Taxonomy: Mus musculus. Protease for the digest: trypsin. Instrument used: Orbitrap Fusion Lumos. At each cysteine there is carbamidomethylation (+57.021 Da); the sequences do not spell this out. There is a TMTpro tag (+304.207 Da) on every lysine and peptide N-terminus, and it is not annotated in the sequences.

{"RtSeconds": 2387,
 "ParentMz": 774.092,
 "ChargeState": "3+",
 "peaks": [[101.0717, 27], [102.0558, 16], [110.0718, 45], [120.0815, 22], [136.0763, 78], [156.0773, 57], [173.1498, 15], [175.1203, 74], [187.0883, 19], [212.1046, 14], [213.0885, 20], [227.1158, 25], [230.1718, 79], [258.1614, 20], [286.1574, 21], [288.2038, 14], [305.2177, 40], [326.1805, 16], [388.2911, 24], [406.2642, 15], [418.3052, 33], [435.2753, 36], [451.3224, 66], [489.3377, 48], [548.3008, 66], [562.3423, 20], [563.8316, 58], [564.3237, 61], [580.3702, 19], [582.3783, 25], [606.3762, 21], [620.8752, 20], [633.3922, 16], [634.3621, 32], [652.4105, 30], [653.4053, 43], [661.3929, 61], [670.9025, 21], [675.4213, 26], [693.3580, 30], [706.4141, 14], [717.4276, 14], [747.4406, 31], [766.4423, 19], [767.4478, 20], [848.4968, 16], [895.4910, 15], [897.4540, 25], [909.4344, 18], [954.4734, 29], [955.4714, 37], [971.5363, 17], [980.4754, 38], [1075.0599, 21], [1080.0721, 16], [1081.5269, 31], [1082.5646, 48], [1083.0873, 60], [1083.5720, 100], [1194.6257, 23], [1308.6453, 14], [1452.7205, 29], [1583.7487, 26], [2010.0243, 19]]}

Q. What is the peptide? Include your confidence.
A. KMGSNLTASEEEFLR - secure

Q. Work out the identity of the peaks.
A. imm E (102.0558); imm F (120.0815); y1 (175.1203); y2 (288.2038); tag ion (305.2177); y3 (435.2753); b5^2 (563.8316); y4 (564.3237); b7^2 (670.9025); y5 (693.3580); b8^2 (706.4141); y7 (909.4344); y8 (980.4754); y9 (1081.5269); y10 (1194.6257); y11 (1308.6453); y13 (1452.7205); y14 (1583.7487)

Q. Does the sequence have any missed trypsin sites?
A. 1; cleavage was missed after K1.